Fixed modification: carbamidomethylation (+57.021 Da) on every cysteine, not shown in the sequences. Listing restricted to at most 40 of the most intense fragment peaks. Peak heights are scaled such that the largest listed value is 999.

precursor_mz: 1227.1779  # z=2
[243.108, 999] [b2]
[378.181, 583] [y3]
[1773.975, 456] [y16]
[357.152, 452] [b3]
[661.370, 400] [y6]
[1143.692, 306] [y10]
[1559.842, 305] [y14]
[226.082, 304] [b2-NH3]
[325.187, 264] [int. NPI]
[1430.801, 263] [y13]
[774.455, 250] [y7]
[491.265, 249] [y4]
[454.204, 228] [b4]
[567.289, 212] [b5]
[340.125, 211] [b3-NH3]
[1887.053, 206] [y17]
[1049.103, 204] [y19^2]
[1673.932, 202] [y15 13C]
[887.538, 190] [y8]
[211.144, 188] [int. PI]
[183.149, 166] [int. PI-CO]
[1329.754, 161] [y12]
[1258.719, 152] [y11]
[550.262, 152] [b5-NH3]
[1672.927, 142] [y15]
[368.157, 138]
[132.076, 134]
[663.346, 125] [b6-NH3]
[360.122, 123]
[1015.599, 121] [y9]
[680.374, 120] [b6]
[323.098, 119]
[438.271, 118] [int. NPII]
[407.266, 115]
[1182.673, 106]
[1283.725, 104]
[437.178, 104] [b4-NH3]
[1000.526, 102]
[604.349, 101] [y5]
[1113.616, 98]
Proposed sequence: NQNPIITLETADKQLLGLICAK, very strong
Mods: only the fixed ones
Intensity explained: 88%
Cleavages seen: 18 of 21
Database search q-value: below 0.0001
Protein: Large ribosomal subunit protein uL6 (rplF, A0A2A6EDS4)
Species: Prevotella intermedia
Observed mass: 2452.341 Da
Order not shown by the fragments: N1-Q2, C20-K22

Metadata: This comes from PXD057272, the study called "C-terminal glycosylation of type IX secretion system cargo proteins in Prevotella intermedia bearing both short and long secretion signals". Sample origin: Prevotella intermedia ATCC 25611 = DSM 20706. Sample details: strain: ATCC 25611; medium: brain-heart infusion and tryptic soy broth with hemin, vitamin K and cysteine; time: 24 h growth. Digest: trypsin. Measurements were performed with Orbitrap Fusion Lumos as the instrument.